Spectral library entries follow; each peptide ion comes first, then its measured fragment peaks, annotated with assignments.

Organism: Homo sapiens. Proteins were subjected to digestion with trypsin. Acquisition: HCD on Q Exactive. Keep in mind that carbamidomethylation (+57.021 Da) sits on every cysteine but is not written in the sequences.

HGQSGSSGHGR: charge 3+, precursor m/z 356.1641
peak 101.071 / 0.04 (immonium Q); peak 102.055 / 0.02; peak 110.071 / 1.00 (immonium H);
peak 111.055 / 0.01; peak 112.087 / 0.04 (immonium R-17); peak 115.087 / 0.02;
peak 116.071 / 0.02; peak 117.066 / 0.03 (SG-28 internal); peak 122.071 / 0.03;
peak 127.050 / 0.02 (SG-18 internal); peak 127.087 / 0.01; peak 128.071 / 0.01;
peak 129.066 / 0.04; peak 129.102 / 0.03; peak 136.076 / 0.02;
peak 138.066 / 0.03; peak 139.050 / 0.02; peak 141.066 / 0.03;
peak 145.061 / 0.04 (SG internal); peak 147.077 / 0.02; peak 150.066 / 0.02;
peak 152.034 / 0.01; peak 156.077 / 0.05; peak 157.061 / 0.02;
peak 158.093 / 0.03 (y1-17); peak 167.093 / 0.15 (a2); peak 169.061 / 0.05;
peak 174.077 / 0.01; peak 175.119 / 0.09 (y1); peak 178.062 / 0.02;
peak 181.060 / 0.01; peak 185.104 / 0.15 (y3(2+)); peak 186.087 / 0.07 (GQ internal);
peak 188.075 / 0.01; peak 191.595 / 0.06; peak 195.088 / 0.22 (b2);
peak 196.587 / 0.06 (b4-18(2+)); peak 198.088 / 0.01; peak 205.593 / 0.01 (b4(2+));
peak 212.115 / 0.02; peak 213.098 / 0.02; peak 213.614 / 0.06 (y4(2+));
peak 214.083 / 0.02; peak 215.114 / 0.03 (y2-17); peak 223.155 / 0.09;
peak 225.099 / 0.05 (b5-18(2+)); peak 232.141 / 0.23 (y2); peak 248.125 / 0.02 (y5-18(2+));
peak 249.052 / 0.01; peak 250.089 / 0.01; peak 251.150 / 0.08;
peak 252.110 / 0.02 (GHG internal); peak 254.617 / 0.02; peak 255.108 / 0.02 (GQS-18 internal);
peak 257.130 / 0.06 (y5(2+)); peak 262.122 / 0.01; peak 264.108 / 0.02 (SGH-18 internal);
peak 268.614 / 0.01 (b6-18(2+)); peak 272.172 / 0.01; peak 273.119 / 0.01 (GQS internal);
peak 282.120 / 0.02 (SGH internal); peak 285.010 / 0.02; peak 288.108 / 0.02;
peak 291.640 / 0.01 (y6-18(2+)); peak 295.106 / 0.01; peak 300.646 / 0.05 (y6(2+));
peak 305.136 / 0.06 (b3-18); peak 306.116 / 0.02; peak 310.112 / 0.02;
peak 310.660 / 0.01; peak 312.129 / 0.01 (b7-18(2+)); peak 323.147 / 0.06 (b3);
peak 329.157 / 0.03 (y7(2+)); peak 332.656 / 0.01; peak 344.159 / 0.01;
peak 350.161 / 0.02 (parent-18(3+)); peak 352.175 / 0.02 (y3-17); peak 369.200 / 0.11 (y3);
peak 391.183 / 0.02; peak 392.168 / 0.06 (b4-18); peak 406.206 / 0.03;
peak 410.179 / 0.04 (b4); peak 426.221 / 0.18 (y4); peak 427.698 / 0.01 (y9-18(2+));
peak 428.185 / 0.02 (y9-17(2+)); peak 449.189 / 0.04 (b5-18); peak 457.252 / 0.02;
peak 467.201 / 0.08 (b5); peak 495.244 / 0.02 (y5-18); peak 496.225 / 0.01 (y5-17);
peak 513.254 / 0.15 (y5); peak 536.221 / 0.03 (b6-18); peak 554.232 / 0.03 (b6);
peak 564.264 / 0.01; peak 582.280 / 0.02 (y6-18); peak 600.285 / 0.05 (y6);
peak 657.307 / 0.05 (y7); peak 698.284 / 0.01 (b8); peak 726.328 / 0.01 (y8-18);
peak 744.339 / 0.07 (y8)
Chance of being right: 0.99

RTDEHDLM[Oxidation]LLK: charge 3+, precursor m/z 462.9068
peak 101.071 / 0.14; peak 102.055 / 0.07 (immonium E); peak 110.071 / 0.79 (immonium H);
peak 112.087 / 0.05 (immonium R-17); peak 113.107 / 0.04; peak 115.087 / 0.05;
peak 116.071 / 0.09; peak 119.049 / 0.05; peak 120.081 / 0.29;
peak 127.087 / 0.48; peak 129.102 / 1.00 (y1-18); peak 130.086 / 0.52 (y1-17);
peak 136.076 / 0.77; peak 141.102 / 0.15; peak 143.045 / 0.07;
peak 143.118 / 0.37; peak 147.113 / 0.51 (y1); peak 155.118 / 0.05;
peak 158.092 / 0.10; peak 166.086 / 0.07; peak 167.093 / 0.08;
peak 168.077 / 0.06; peak 169.097 / 0.22; peak 169.134 / 0.05;
peak 171.113 / 0.07; peak 173.129 / 0.08; peak 175.119 / 0.33;
peak 177.102 / 0.09; peak 183.113 / 0.09; peak 185.056 / 0.18;
peak 185.091 / 0.09; peak 186.087 / 0.06; peak 186.124 / 0.23;
peak 195.040 / 0.07; peak 197.129 / 0.08; peak 199.181 / 0.05;
peak 200.139 / 0.12; peak 201.124 / 0.12; peak 202.082 / 0.11;
peak 204.134 / 0.12; peak 212.067 / 0.11; peak 213.051 / 0.10;
peak 214.156 / 0.04; peak 215.139 / 0.06; peak 218.060 / 0.08;
peak 225.123 / 0.05; peak 226.119 / 0.06; peak 228.134 / 0.05;
peak 228.170 / 0.05; peak 230.077 / 0.39; peak 235.108 / 0.06;
peak 235.144 / 0.32; peak 238.119 / 0.04; peak 240.134 / 0.05;
peak 242.151 / 0.08; peak 249.098 / 0.05; peak 254.150 / 0.05;
peak 260.197 / 0.13 (y2); peak 270.145 / 0.11; peak 272.135 / 0.09;
peak 280.129 / 0.07; peak 283.143 / 0.07; peak 298.140 / 0.14;
peak 301.198 / 0.04; peak 306.148 / 0.08; peak 312.154 / 0.06;
peak 320.145 / 0.09 (b5(2+)); peak 341.665 / 0.05; peak 359.029 / 0.07;
peak 359.240 / 0.05; peak 373.183 / 0.48 (b3); peak 377.659 / 0.44 (b6(2+));
peak 387.161 / 0.06; peak 420.202 / 0.05; peak 434.201 / 0.30 (b7(2+));
peak 441.575 / 0.07 (parent-64(3+)); peak 448.254 / 0.12; peak 456.292 / 0.40;
peak 456.785 / 0.04; peak 474.230 / 0.10 (a4); peak 475.719 / 0.25;
peak 502.226 / 0.26 (b4); peak 507.718 / 0.48 (b8(2+)); peak 512.308 / 0.11;
peak 512.805 / 0.15; peak 515.257 / 0.05; peak 517.272 / 0.05;
peak 549.302 / 0.05; peak 614.333 / 0.07; peak 641.407 / 0.05;
peak 642.414 / 0.06; peak 664.330 / 0.18; peak 684.431 / 0.06 (y6-64);
peak 696.343 / 0.05; peak 742.457 / 0.09; peak 743.466 / 0.14;
peak 748.420 / 0.07 (y6); peak 754.316 / 0.06 (b6); peak 912.561 / 0.04;
peak 913.559 / 0.08
Chance of being right: 0.99

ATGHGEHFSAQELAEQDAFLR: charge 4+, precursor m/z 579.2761
peak 101.071 / 0.32 (immonium Q); peak 102.055 / 0.55 (immonium E); peak 110.071 / 0.16 (immonium H);
peak 120.081 / 1.00 (immonium F); peak 127.087 / 0.07; peak 129.066 / 0.15;
peak 129.102 / 0.24; peak 130.050 / 0.09; peak 130.065 / 0.06;
peak 130.087 / 0.08; peak 132.081 / 0.06; peak 136.076 / 0.23;
peak 143.118 / 0.20; peak 147.077 / 0.06; peak 147.113 / 0.13;
peak 158.093 / 0.07 (y1-17); peak 159.077 / 0.11; peak 159.092 / 0.22;
peak 166.086 / 0.12; peak 167.094 / 0.06; peak 169.134 / 0.10;
peak 173.093 / 0.10 (b2); peak 173.129 / 0.25; peak 175.119 / 0.48 (y1);
peak 177.103 / 0.09; peak 183.113 / 0.07; peak 185.165 / 0.36;
peak 187.144 / 0.10; peak 197.129 / 0.46; peak 199.181 / 0.12;
peak 200.104 / 0.07; peak 201.069 / 0.07; peak 201.087 / 0.15;
peak 201.124 / 0.70; peak 213.160 / 0.39; peak 215.139 / 0.32;
peak 219.149 / 0.35; peak 227.176 / 0.07; peak 229.119 / 0.06;
peak 231.117 / 0.07; peak 240.098 / 0.17; peak 241.081 / 0.14;
peak 244.094 / 0.07; peak 247.145 / 0.13; peak 251.175 / 0.08;
peak 258.109 / 0.14; peak 258.145 / 0.19; peak 267.134 / 0.62;
peak 271.178 / 0.08 (y2-17); peak 272.108 / 0.09; peak 286.141 / 0.10;
peak 288.203 / 0.24 (y2); peak 296.197 / 0.72; peak 302.170 / 0.10 (y5-18(2+));
peak 314.208 / 0.10; peak 326.245 / 0.06; peak 348.193 / 0.07;
peak 355.126 / 0.10; peak 362.170 / 0.09; peak 366.201 / 0.25;
peak 387.260 / 0.06; peak 397.246 / 0.18; peak 404.249 / 0.06;
peak 415.256 / 0.27; peak 417.250 / 0.06; peak 435.272 / 0.29 (y3);
peak 453.697 / 0.06 (b9-18(2+)); peak 462.703 / 0.10 (b9(2+)); peak 475.294 / 0.06;
peak 489.215 / 0.08 (b10-18(2+)); peak 498.219 / 0.13 (b10(2+)); peak 506.310 / 0.48 (y4);
peak 506.734 / 0.13; peak 548.253 / 0.06; peak 553.241 / 0.07 (b6);
peak 562.251 / 0.34 (b11(2+)); peak 562.327 / 0.08; peak 589.295 / 0.08;
peak 600.373 / 0.23; peak 612.773 / 0.07; peak 618.259 / 0.08 (b12-17(2+));
peak 621.337 / 0.53 (y5); peak 626.771 / 0.62 (b12(2+)); peak 669.315 / 0.06;
peak 683.309 / 0.13 (b13(2+)); peak 690.294 / 0.08 (b7); peak 718.338 / 0.19;
peak 732.368 / 0.15 (y6-17); peak 749.396 / 0.31 (y6); peak 761.375 / 0.09;
peak 796.500 / 0.15; peak 831.422 / 0.21; peak 837.371 / 0.08 (b8);
peak 860.422 / 0.07 (y7-18); peak 874.459 / 0.09; peak 878.436 / 0.20 (y7);
peak 911.521 / 0.18; peak 944.503 / 0.19; peak 949.479 / 0.15 (y8);
peak 995.434 / 0.07 (b10)
Chance of being right: 0.99